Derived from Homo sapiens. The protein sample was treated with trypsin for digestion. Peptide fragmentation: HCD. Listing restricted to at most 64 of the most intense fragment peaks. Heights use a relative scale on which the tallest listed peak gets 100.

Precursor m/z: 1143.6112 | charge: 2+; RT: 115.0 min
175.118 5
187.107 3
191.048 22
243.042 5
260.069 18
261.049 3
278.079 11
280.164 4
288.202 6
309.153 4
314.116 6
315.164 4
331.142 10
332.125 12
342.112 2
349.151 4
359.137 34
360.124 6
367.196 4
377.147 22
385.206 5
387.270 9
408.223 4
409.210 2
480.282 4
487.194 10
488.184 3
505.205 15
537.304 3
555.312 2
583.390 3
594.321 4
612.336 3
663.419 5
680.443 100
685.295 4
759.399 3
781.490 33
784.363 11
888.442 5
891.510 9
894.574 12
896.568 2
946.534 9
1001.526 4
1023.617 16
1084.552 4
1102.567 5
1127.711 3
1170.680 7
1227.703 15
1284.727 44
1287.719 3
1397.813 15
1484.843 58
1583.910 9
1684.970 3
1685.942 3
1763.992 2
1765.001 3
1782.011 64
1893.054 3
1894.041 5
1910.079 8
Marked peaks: 175.118 is y1; 187.107 is SV internal; 191.048 is b1; 260.069 is b2-18; 278.079 is b2; 288.202 is y2; 315.164 is SVQ internal; 349.151 is a3; 359.137 is b3-18; 377.147 is b3; 385.206 is PTVS internal; 387.270 is y3; 487.194 is b4-18; 488.184 is b4-17; 505.205 is b4; 555.312 is PTVSLG internal; 583.390 is y5; 663.419 is y6-17; 680.443 is y6; 685.295 is b6-18; 781.490 is y7; 784.363 is b7-18; 891.510 is y17(2+); 894.574 is y8; 946.534 is y18-18(2+); 1023.617 is y9; 1170.680 is y10; 1227.703 is y11; 1284.727 is y12; 1397.813 is y13; 1484.843 is y14; 1583.910 is y15; 1684.970 is y16; 1763.992 is y17-18; 1765.001 is y17-18 iso1; 1782.011 is y17; 1893.054 is y18-17; 1910.079 is y18
Candidate sequences:
#1 (+43.01)-M(+15.99)SVQPTVSLGGFEITPPVVLR [99%]
Chemical formula: C102H168N26O31S; Calculated mass: 2285.2090 Da; Share of listed intensity explained: 84%; Backbone bonds with an ion: 19 of 20; From protein: Nucleophosmin (NPM1, P06748); Protein positions: 81-101; Protein's organism: Homo sapiens; Precursor neutral mass: 2285.208 Da; Residues the ladder does not order: P17-V18